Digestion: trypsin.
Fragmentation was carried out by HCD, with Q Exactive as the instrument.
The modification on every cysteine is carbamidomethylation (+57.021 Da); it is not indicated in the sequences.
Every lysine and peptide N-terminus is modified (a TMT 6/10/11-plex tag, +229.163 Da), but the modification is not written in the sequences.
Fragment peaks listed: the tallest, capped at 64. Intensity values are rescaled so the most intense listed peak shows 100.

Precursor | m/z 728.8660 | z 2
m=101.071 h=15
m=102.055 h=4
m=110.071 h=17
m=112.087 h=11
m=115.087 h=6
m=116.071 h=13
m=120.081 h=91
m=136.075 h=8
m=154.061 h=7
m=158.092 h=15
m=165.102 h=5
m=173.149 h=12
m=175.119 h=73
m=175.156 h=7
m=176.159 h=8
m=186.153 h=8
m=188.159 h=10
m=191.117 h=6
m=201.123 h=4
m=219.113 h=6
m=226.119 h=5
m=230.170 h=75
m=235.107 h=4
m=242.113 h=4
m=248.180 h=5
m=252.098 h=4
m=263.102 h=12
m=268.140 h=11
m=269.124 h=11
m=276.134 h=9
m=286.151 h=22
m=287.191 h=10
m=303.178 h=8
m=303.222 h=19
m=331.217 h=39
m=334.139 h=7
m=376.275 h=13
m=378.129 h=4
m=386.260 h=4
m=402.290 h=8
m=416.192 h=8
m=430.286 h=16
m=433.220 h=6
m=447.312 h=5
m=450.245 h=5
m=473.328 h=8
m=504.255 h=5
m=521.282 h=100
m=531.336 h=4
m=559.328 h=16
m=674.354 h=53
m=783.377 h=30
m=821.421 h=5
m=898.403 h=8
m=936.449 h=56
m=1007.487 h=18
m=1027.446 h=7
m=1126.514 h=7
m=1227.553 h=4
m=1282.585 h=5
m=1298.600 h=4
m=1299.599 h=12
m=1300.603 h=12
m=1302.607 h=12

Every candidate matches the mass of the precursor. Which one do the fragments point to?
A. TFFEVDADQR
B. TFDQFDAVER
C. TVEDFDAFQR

C, namely TVEDFDAFQR.

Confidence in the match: firm
Annotated peaks:
immonium Q 101.07
immonium E 102.06
immonium R-NH3 112.09
immonium F 120.08
y1-NH3 158.09
y1 175.12
internal AF-CO 191.12
internal AF 219.11
whole tag 230.17
internal DF-CO 235.11
internal DF 263.10
internal FQ 276.13
y2-NH3 286.15
y2 303.18
a1 303.22
b1 331.22
internal FDA 334.14
internal DFD 378.13
a2 402.29
b2 430.29
y3-NH3 433.22
y3 450.25
y4-NH3 504.26
y4 521.28
a3 531.34
b3 559.33
b4 674.35
y6 783.38
b5 821.42
y7 898.40
b6 936.45
b7 1007.49
y8 1027.45
y9 1126.51